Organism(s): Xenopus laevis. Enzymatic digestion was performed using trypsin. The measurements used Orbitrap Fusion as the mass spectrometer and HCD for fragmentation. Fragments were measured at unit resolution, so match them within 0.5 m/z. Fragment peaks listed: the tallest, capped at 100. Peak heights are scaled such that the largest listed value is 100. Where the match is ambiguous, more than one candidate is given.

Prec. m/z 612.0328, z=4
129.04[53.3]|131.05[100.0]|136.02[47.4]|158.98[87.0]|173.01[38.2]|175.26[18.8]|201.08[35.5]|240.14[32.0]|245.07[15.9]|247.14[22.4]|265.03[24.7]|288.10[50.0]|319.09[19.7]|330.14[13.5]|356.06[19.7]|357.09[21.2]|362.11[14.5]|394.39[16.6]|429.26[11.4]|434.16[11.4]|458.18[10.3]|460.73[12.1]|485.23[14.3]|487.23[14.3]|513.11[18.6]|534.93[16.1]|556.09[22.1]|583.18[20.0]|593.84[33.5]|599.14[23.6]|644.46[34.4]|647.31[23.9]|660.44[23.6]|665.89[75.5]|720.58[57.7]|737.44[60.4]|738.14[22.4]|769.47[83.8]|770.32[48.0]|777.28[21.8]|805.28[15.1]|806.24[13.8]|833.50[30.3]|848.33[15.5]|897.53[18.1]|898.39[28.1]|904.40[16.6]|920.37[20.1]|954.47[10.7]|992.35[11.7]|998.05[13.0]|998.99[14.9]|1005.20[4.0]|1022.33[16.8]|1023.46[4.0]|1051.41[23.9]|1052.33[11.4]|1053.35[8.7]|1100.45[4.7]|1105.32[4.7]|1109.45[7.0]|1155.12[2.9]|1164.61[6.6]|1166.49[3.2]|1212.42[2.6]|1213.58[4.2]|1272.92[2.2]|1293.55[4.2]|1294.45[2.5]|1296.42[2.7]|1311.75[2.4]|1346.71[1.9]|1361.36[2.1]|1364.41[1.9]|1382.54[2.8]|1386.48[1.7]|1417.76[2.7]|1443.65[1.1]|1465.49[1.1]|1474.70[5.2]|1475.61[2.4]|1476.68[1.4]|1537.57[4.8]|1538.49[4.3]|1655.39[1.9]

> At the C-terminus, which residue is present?
It is arginine (R).

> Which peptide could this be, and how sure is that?
SAEYSIEKPM[Oxidation]EIMDQDKQMR (confident)

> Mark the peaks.
131.05 (a2+), 136.02 (imm. Y), 158.98 (b2+), 175.26 (y1+), 288.10 (b3+), 434.16 (y3+), 460.73 (y7++), 556.09 (y13+++), 599.14 (y14+++), 647.31 (y10++), 665.89 (y16+++), 720.58 (y11++), 769.47 (y12++), 805.28 (y6+), 833.50 (y13++), 898.39 (y14++), 920.37 (y7+), 954.47 (y15++), 1005.20 (b9+), 1051.41 (y8+), 1052.33 (y8+ M+1), 1164.61 (y9+), 1293.55 (y10+), 1294.45 (y10+ M+1), 1537.57 (y12+), 1538.49 (y12+ M+1)